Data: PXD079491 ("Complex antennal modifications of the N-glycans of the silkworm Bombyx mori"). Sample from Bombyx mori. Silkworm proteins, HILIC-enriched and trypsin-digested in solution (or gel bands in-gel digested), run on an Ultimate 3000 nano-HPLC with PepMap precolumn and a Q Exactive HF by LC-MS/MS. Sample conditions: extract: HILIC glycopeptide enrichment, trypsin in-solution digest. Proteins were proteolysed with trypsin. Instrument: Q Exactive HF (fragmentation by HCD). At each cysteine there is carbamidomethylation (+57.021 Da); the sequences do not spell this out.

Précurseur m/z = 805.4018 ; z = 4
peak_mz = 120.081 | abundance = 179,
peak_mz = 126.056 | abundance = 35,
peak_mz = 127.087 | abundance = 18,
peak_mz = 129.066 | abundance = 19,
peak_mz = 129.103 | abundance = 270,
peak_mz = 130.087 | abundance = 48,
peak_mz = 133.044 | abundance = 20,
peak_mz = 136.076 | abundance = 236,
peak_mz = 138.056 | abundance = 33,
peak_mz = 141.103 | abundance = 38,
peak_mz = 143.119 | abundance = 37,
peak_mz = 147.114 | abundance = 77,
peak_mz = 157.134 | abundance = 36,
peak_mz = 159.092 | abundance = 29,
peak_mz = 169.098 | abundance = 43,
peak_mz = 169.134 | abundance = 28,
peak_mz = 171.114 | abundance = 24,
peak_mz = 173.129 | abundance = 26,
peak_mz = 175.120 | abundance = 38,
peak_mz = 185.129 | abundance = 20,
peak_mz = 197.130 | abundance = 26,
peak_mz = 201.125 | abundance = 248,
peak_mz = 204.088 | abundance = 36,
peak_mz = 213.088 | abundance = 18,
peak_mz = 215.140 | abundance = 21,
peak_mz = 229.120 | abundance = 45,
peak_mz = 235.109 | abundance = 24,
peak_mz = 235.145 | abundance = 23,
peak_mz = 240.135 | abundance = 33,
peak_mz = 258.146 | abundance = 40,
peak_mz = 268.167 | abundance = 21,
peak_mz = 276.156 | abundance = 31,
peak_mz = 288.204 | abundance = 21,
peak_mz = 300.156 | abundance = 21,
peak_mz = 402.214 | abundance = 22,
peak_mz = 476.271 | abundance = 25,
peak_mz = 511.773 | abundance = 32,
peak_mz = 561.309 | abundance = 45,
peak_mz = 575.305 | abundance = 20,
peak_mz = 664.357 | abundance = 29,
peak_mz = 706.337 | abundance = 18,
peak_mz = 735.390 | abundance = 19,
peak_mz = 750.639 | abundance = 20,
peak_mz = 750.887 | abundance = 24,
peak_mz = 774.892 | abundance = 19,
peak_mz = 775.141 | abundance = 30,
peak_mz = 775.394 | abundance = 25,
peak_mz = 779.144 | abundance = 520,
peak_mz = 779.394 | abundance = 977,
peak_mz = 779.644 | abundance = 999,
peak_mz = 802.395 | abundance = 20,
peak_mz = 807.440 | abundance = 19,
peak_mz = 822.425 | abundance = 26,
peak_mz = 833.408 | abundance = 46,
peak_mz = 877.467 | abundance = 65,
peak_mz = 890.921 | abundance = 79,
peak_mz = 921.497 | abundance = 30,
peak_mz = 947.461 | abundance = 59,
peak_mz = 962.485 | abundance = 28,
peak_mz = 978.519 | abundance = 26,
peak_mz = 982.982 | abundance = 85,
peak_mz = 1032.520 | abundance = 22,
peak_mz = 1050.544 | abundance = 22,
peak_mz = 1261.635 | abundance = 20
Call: DIKEKLCYVALDFEQEMQTAAASTSLEK
Est. probability: 0.90
Next best: none found
Formula: C139H224N34O49S2
Mass error: +8.0 ppm
From protein: Actin, muscle-type A2 (P07837)
Location: 212-239
Organism: Bombyx mori
Labelled peaks:
y1 147.114
y2 276.156
y4 476.271
y6 664.357
y7 735.390
y9 877.467
y10 978.519
b2 229.120
b8 1050.544
b9^2+ 575.305
y1-18 129.103
y1-17 130.087
y2-18 258.146
b8-18 1032.520
b16-17^2+ 982.982
a2 201.125
int. ALD 300.156
imm(F) 120.081
imm(C(cam)) 133.044
imm(Y) 136.076